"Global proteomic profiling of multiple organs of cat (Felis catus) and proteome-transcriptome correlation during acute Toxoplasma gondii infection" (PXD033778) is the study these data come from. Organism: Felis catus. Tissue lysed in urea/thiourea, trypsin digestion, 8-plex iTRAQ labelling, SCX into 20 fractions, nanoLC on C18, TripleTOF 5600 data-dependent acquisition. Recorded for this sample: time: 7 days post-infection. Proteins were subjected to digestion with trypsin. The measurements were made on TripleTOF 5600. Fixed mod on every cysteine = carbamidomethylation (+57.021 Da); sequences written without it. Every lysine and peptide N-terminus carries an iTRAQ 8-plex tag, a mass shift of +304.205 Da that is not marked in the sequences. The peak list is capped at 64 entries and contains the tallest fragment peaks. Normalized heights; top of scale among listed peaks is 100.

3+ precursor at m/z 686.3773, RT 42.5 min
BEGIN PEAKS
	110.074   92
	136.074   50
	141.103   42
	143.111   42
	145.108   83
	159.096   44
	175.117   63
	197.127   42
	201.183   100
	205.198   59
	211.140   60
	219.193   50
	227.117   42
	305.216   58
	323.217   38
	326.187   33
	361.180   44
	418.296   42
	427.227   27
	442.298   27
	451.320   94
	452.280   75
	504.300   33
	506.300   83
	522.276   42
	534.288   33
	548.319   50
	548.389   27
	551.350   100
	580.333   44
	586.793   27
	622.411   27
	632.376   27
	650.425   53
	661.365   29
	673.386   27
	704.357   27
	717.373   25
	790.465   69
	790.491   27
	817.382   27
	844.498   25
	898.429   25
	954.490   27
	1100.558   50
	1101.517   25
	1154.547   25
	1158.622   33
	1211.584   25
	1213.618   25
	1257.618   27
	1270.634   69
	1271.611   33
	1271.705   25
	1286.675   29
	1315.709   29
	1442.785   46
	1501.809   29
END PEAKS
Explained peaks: y1 (175.117); y7 (898.429); y9 (1100.558); y10 (1213.618); y11 (1270.634); y12^2 (704.357); b1 (452.280); b2 (551.350); b3 (650.425); b5 (844.498); b8^2 (580.333); b10^2 (673.386); a3 (622.411); imm H (110.074); imm Y (136.074)
Proposed peptide: FVVHGLTTGEQYVFR [0.99]
Mods: only the fixed ones; Elemental formula: C89[13C]7H145N24[15N]O25; Calculated monoisotopic mass: 2056.1049 Da; Mass error: +2.5 ppm; Explained intensity: 30%; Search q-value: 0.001; Protein's organism: Felis catus; Measured neutral mass: 2056.110 Da; Order not shown by the fragments: G9-E10, Q11-F14